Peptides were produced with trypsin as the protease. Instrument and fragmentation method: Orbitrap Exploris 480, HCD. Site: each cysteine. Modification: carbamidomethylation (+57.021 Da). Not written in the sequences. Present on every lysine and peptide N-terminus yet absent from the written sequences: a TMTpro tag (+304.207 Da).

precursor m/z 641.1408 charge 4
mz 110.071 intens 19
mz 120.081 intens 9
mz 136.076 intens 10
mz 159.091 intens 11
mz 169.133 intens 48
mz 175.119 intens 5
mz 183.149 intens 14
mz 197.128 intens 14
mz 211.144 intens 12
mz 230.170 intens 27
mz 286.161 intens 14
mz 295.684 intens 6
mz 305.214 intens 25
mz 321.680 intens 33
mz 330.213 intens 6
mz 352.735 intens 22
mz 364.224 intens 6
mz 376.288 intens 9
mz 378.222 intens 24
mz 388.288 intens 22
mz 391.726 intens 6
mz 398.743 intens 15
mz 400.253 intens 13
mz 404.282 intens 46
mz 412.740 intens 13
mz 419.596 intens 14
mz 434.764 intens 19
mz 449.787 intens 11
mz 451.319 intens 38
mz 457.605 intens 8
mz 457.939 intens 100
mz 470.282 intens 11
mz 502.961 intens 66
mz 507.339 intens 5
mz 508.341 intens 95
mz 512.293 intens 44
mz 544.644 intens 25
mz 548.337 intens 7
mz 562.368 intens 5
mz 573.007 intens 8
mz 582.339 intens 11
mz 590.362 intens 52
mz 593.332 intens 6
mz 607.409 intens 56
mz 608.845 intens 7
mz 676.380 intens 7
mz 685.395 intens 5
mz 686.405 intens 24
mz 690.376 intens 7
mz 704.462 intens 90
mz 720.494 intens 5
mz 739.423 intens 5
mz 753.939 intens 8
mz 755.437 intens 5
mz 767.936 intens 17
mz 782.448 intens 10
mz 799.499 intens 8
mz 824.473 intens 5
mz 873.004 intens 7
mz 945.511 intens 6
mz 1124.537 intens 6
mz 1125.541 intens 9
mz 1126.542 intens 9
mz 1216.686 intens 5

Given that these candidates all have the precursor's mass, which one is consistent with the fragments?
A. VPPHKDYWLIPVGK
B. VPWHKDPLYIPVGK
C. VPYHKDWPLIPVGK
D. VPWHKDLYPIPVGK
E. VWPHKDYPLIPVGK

E, which is VWPHKDYPLIPVGK. The b and y ion matches total 10 for A, 14 for B, 12 for C, 14 for D and 17 for E.

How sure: 99%
Matched peaks: 110.071 = Imm-H, 136.076 = Imm-Y, 159.091 = Imm-W, 169.133 = internal PV-CO, 183.149 = internal PL-CO, 197.128 = internal PV, 211.144 = internal PL, 305.214 = whole tag, 352.735 = y4^2, 376.288 = a1, 404.282 = b1, 412.740 = b4^2, 419.596 = b5^3, 451.319 = y1, 457.939 = b6^3, 508.341 = y2, 512.293 = b7^3, 544.644 = b8^3, 548.337 = internal KD, 562.368 = a2, 582.339 = b9^3, 590.362 = b2, 607.409 = y3, 685.395 = internal HKD, 686.405 = b6^2, 704.462 = y4, 767.936 = b7^2, 782.448 = internal PHKD, 824.473 = b4, 873.004 = b9^2, 945.511 = internal PHKDY